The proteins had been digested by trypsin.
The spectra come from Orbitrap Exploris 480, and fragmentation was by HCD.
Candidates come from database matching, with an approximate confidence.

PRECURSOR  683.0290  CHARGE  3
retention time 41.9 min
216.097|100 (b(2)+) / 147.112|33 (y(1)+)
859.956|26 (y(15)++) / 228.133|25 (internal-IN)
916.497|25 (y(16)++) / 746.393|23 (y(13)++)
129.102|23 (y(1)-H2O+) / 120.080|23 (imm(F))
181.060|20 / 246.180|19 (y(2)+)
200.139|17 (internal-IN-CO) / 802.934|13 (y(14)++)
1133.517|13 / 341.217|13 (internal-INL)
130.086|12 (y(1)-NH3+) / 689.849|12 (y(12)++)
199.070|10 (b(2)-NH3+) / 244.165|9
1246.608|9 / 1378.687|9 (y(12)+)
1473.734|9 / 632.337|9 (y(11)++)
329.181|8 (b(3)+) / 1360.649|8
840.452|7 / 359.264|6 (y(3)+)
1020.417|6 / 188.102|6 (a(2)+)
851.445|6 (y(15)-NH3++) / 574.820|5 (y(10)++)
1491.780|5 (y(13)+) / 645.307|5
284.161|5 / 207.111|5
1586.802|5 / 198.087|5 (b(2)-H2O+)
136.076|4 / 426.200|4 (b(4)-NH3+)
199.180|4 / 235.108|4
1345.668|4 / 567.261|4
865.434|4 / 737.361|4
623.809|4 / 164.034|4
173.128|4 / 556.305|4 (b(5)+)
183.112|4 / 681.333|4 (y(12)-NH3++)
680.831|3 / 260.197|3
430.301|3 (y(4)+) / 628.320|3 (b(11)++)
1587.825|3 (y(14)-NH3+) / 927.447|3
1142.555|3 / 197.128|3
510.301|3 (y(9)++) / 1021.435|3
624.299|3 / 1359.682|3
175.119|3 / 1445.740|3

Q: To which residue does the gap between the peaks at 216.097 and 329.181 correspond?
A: The separation is 113.084, consistent with leucine or isoleucine (L/I) at residue mass 113.084.

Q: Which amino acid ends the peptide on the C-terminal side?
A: K = lysine.

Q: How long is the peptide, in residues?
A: It contains 18 residues.

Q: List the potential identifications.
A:
1) SQINLIDDEARSQFALVK [confident, 99%]

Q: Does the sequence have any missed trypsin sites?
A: Total missed: 1 (after R11).

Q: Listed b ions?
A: b2, b3, b5 and b11.

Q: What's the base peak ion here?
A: m/z 216.097, ion b(2)+, the first 2 residues (SQ), charge 1+.

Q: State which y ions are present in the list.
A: y1, y2, y3, y4, y9, y10, y11, y12, y13, y14, y15 and y16.